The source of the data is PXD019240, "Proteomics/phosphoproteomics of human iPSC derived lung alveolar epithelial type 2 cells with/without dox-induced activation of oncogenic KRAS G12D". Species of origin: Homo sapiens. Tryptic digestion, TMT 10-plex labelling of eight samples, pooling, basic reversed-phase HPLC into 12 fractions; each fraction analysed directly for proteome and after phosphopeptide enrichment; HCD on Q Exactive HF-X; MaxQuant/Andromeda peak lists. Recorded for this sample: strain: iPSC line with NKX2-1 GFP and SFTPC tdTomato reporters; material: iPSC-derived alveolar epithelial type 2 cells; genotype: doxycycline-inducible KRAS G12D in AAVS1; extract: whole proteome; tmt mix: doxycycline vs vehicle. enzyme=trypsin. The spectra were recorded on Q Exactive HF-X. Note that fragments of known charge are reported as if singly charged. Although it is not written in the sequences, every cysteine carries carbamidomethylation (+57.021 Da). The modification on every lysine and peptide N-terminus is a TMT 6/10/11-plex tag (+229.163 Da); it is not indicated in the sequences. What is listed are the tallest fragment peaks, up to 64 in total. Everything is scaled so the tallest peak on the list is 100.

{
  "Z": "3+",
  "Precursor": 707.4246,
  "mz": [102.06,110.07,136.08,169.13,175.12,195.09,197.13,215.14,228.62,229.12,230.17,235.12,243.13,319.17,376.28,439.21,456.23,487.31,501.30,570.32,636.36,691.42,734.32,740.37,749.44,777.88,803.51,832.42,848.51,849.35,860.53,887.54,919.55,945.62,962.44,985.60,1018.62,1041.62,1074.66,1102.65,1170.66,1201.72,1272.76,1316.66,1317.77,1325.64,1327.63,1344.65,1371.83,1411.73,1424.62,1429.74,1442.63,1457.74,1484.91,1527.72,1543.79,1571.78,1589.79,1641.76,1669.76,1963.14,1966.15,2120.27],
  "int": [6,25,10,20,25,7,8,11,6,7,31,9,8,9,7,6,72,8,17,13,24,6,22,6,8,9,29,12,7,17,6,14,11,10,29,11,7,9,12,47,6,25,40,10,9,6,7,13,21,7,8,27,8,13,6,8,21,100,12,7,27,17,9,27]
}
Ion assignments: immonium E = 102.06, immonium H = 110.07, y1 = 175.12, whole tag = 230.17, b5^2 = 487.31, y9-NH3^2 = 501.30, y5 = 636.36, y6 = 749.44, b3 = 803.51, y7 = 848.51, b4 = 860.53, y8 = 919.55, y9 = 1018.62, a6 = 1074.66, b6 = 1102.65, b7 = 1201.72, b8 = 1272.76, y12 = 1317.77, b9 = 1371.83, b10 = 1484.91, parent = 2120.27
Ranked matches:
* TKDGLEVAVLPHNIR	confident
Chemical formula: C89[13C]8H164N24[15N]2O26
Calculated mass: 2119.2519 Da
Matched intensity: 38%
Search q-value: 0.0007
From protein: Protein RRP5 homolog (PDCD11, Q14690)
Location: 647-661
Species: Homo sapiens